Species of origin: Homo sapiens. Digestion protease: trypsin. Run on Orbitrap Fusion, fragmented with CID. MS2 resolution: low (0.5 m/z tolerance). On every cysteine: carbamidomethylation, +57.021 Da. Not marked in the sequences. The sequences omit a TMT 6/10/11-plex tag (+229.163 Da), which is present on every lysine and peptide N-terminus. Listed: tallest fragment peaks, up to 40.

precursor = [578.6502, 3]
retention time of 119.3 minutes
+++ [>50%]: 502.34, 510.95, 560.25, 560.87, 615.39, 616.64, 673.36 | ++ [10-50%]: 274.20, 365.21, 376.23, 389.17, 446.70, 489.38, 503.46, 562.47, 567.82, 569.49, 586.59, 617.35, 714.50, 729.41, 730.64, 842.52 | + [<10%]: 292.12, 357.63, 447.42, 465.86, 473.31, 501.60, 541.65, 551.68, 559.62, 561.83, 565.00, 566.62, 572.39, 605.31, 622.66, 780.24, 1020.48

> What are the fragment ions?
y2 274.20 | y6 2+ 357.63 | b4 2+ 365.21 | y3 389.17 | b5 2+ 446.70 | y4 502.34 | b6 2+ 510.95 | b7 2+ 560.25 | y9 2+ 567.82 | a3 572.39 | y5 615.39 | b8 2+ 616.64 | b9 2+ 673.36 | y6 714.50 | b4 729.41 | b11 2+ 780.24 | y7 842.52 | b6 1020.48

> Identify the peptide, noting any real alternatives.
QNQEYQVLLDVR (near certain, 99%)

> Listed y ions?
y2, y3, y4, y5, y6, y7 and y9.